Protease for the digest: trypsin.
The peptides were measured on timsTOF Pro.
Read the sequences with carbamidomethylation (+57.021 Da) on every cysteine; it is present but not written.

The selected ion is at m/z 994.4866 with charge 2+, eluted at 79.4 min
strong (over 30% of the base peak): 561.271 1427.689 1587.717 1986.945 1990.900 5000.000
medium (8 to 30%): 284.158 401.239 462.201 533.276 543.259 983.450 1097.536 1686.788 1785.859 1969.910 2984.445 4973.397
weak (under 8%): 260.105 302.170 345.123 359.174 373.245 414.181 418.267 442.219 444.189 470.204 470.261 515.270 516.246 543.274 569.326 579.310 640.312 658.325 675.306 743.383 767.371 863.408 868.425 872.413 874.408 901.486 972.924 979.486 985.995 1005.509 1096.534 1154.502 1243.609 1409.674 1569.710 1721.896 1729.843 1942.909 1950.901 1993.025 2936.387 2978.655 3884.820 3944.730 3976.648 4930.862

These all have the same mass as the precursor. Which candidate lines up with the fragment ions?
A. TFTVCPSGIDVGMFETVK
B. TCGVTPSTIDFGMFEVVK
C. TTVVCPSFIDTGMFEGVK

It's C: TTVVCPSFIDTGMFEGVK. Matched b and y ion counts: 0 for A, 0 for B and 15 for C.

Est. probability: 99%
Peaks accounted for: 260.105 int. VC, 284.158 b3-H2O, 302.170 b3, 345.123 int. CPS, 359.174 int. VVC, 373.245 a4, 401.239 b4, 444.189 int. VCPS, 533.276 a5, 543.259 b5-H2O, 561.271 b5, 579.310 y5, 640.312 b6-H2O, 658.325 b6, 767.371 y7, 868.425 y8, 874.408 b8-H2O, 983.450 y9, 1005.509 b9, 1096.534 y10, 1243.609 y11, 1409.674 y13-H2O, 1427.689 y13, 1569.710 y14-H2O, 1587.717 y14, 1686.788 y15, 1785.859 y16